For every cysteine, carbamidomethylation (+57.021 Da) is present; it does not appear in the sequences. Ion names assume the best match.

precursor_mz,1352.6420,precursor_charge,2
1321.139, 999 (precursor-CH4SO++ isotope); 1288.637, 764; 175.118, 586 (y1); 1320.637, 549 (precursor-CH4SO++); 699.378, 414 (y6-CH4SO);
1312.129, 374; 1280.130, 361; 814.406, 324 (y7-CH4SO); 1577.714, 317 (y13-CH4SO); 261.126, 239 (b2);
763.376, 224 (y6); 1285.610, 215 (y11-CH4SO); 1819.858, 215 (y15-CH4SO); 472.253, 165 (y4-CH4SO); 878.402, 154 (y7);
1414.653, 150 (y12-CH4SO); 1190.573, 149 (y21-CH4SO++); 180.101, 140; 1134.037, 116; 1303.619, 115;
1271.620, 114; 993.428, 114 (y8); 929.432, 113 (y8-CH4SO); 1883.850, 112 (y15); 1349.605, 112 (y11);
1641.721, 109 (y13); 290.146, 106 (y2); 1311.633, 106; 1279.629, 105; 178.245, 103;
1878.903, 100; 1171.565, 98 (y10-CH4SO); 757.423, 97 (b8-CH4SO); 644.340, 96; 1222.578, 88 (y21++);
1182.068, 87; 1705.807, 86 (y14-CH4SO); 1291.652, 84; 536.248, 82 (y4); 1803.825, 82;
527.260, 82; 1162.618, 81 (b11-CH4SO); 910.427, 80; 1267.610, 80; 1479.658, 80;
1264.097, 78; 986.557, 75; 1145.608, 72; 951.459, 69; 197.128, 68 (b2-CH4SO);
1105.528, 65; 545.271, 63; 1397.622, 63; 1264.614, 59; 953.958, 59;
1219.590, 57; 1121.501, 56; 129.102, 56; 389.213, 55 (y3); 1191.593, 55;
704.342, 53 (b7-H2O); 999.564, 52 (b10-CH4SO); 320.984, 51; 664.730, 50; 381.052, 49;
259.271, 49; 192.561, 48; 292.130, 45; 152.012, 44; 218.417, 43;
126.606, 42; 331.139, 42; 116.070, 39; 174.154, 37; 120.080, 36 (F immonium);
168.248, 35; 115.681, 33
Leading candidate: IM(ox)LGGSFVNKYENNKDDNIM(ox)VDR, probability 99%
Mass error: +2.3 ppm; Explained intensity: 58%; Cleavages seen: 11 of 22; Stretches of unproven order: I1-M2, L3-V8, N9-K10, Y11-E12, N13-K15, N18-I19

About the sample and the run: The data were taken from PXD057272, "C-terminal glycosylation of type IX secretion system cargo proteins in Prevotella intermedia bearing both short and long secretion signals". The sample was prepared from Prevotella intermedia ATCC 25611 = DSM 20706. Anaerobic culture 24 h; membrane, vesicle and culture fluid fractions; partial TFMS deglycosylation; SDS-PAGE into 12 gel segments, in-gel trypsin digestion; nanoLC-MS/MS on Orbitrap Fusion Lumos with FAIMS (-25/-45 V), HCD and targeted CID. Recorded for this sample: strain: ATCC 25611; medium: brain-heart infusion and tryptic soy broth with hemin, vitamin K and cysteine; time: 24 h growth. Proteolytic enzyme: trypsin. Run on Orbitrap Fusion Lumos.